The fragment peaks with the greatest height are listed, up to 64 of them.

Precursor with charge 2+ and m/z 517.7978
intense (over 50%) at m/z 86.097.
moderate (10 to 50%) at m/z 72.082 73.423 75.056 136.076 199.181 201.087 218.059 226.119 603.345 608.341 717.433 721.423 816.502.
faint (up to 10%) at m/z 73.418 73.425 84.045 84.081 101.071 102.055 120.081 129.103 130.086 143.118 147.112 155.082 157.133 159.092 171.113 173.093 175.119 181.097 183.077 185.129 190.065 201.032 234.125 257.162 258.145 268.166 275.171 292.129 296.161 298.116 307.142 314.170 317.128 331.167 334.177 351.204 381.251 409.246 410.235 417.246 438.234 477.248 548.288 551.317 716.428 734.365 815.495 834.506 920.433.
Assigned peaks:
147.112 y(1)
275.171 y(2)
438.234 y(3)
551.317 y(4)
608.341 y(5)
721.423 y(6)
834.506 y(7)
201.087 b(2)
314.170 b(3)
129.103 y(1)-H2O
130.086 y(1)-NH3
257.162 y(2)-H2O
258.145 y(2)-NH3
183.077 b(2)-H2O
296.161 b(3)-H2O
409.246 b(4)-H2O
102.055 a(1)
173.093 a(2)
143.118 internal IG-CO
157.133 internal AL-CO
171.113 internal IG
185.129 internal AL
292.129 internal YQ
334.177 internal GLY
84.045 imm. E-H2O
84.081 imm. K-NH3
86.097 imm. L/I
101.071 imm. Q
136.076 imm. Y
Proposed peptides:
1. EALIGLYQK (prob. 99%)
PTMs: none; Calculated mass: 1033.5808 Da; Explained intensity: 57%; Source protein: NADH dehydrogenase [ubiquinone] 1 alpha subcomplex subunit 5 (NEMVEDRAFT_v1g210064, A7SCA4); Position in protein: 22-30; Species: Nematostella vectensis; Observed mass: 1033.581 Da; Stretches of unproven order: E1-A2

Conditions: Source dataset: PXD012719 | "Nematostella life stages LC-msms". The sample was sourced from Nematostella vectensis. Cleavage enzyme: trypsin. Which instrument? Q Exactive. Peaks come from MaxQuant's processed lists, in which most multiply charged fragments are given as 1+.